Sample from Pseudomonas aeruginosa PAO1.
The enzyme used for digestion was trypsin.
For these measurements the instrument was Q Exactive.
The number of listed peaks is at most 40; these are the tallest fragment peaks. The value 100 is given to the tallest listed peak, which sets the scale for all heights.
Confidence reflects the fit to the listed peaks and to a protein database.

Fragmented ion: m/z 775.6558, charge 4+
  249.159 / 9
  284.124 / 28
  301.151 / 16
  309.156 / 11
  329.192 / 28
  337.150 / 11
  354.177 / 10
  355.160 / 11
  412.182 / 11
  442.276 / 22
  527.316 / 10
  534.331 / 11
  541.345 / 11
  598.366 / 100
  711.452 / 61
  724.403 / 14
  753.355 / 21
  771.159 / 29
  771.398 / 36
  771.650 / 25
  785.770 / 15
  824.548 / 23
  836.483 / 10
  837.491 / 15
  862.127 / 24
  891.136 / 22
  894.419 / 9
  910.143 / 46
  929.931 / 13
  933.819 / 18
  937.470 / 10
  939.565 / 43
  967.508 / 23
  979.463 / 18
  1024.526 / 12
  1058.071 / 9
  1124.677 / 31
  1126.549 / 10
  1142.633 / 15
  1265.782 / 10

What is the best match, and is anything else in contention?
1. QATAGSGGDAGLAC[+57.0215]DRFAVAVGKDILGVIPGR: 99%

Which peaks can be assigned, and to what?
mz,ion
284.124,b(3)-NH3
301.151,b(3)
329.192,y(3)
354.177,b(4)-H2O
355.160,b(4)-NH3
412.182,b(5)-NH3
442.276,y(4)
534.331,y(10)^2
541.345,y(5)
598.366,y(6)
711.452,y(7)
771.159,precursor-H2O^4
771.398,precursor-NH3^4
771.650,precursor-NH3^4 13C
785.770,y(23)^3
862.127,y(26)^3
891.136,y(27)^3
894.419,b(19)-H2O^2
910.143,y(28)^3
929.931,b(20)-H2O^2
933.819,y(29)^3
939.565,y(9)
967.508,y(30)^3
979.463,b(21)-H2O^2
1124.677,y(11)
1142.633,y(22)^2

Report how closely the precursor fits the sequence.
Referenced to the computed m/z of 775.6556, the error is +0.3 ppm.

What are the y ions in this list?
y3, y4, y5, y6, y7, y9, y10, y11, y22, y23, y26, y27, y28, y29 and y30.

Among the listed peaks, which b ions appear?
b3.